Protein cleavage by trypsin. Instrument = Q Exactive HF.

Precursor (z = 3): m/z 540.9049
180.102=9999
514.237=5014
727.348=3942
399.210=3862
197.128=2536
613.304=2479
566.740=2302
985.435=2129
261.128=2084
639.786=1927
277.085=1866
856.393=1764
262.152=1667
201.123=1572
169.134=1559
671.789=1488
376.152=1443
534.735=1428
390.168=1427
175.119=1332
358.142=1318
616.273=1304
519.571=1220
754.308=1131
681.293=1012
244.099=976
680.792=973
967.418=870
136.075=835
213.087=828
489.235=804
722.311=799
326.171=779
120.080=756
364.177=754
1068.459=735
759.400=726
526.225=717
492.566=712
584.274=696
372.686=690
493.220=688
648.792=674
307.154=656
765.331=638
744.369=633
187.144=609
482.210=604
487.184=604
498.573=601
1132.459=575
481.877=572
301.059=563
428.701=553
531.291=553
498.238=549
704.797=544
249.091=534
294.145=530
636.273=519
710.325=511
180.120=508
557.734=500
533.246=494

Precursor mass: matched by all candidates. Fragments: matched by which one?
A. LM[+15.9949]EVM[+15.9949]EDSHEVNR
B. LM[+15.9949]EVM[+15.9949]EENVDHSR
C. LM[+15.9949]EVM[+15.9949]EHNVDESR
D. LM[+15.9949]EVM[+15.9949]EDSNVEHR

B. Matches among the b and y ions: 14 for A, 21 for B, 15 for C and 14 for D.

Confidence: 99%
Marked peaks:
175.119	y1
197.128	b2-CH4SO
249.091	int M[+15.9949]E-CO
261.128	b2
262.152	y2
277.085	int M[+15.9949]E
307.154	y5^2
326.171	b3-CH4SO
358.142	int M[+15.9949]EV-H2O
364.177	y6^2
376.152	int M[+15.9949]EV
390.168	b3
399.210	y3
428.701	y7^2
489.235	b4
493.220	y8^2
514.237	y4
519.571	parent-CH4SO^3
534.735	y9-CH4SO^2
557.734	y9-H2O^2
566.740	y9^2
584.274	y10-CH4SO^2
613.304	y5
616.273	y10^2
636.273	b5
648.792	y11-CH4SO^2
671.789	y11-H2O^2
680.792	y11^2
681.293	y11^2+i
710.325	y6-NH3
722.311	y12-CH4SO^2
727.348	y6
754.308	y12^2
856.393	y7
967.418	y8-H2O
985.435	y8
1132.459	y9